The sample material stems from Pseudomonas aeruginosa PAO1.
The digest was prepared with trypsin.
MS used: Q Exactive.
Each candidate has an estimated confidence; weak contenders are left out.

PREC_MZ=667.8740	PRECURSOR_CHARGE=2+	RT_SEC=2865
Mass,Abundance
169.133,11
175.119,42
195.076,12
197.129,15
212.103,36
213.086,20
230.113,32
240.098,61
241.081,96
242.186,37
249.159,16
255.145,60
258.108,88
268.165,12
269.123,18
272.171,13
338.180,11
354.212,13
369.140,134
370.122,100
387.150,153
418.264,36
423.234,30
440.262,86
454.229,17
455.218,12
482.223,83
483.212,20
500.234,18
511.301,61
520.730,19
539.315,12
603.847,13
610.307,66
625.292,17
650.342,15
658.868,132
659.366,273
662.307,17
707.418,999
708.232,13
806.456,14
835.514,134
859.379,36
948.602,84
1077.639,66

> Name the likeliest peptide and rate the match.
{"QEELKPVAPAPR": "almost certain, 99%"}

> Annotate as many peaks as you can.
169.13 is int PV-28, 175.12 is y1, 197.13 is int PV, 230.11 is a2, 240.10 is b2-18, 241.08 is b2-17, 242.19 is int LK, 255.15 is y2-17, 258.11 is b2, 268.17 is int PVA, 272.17 is y2, 354.21 is y7^2, 369.14 is b3-18, 370.12 is b3-17, 387.15 is b3, 418.26 is y8^2, 423.23 is y4-17, 440.26 is y4, 482.22 is b4-18, 483.21 is b4-17, 500.23 is b4, 511.30 is y5, 603.85 is y11^2, 658.87 is precursor-18^2, 659.37 is precursor-17^2, 707.42 is y7, 835.51 is y8, 948.60 is y9, 1077.64 is y10

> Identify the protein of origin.
Small ribosomal subunit protein uS3 (rpsC, Q9HWE1), residues 212 to 223.

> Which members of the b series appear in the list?
b2, b3 and b4.

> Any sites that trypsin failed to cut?
It has none.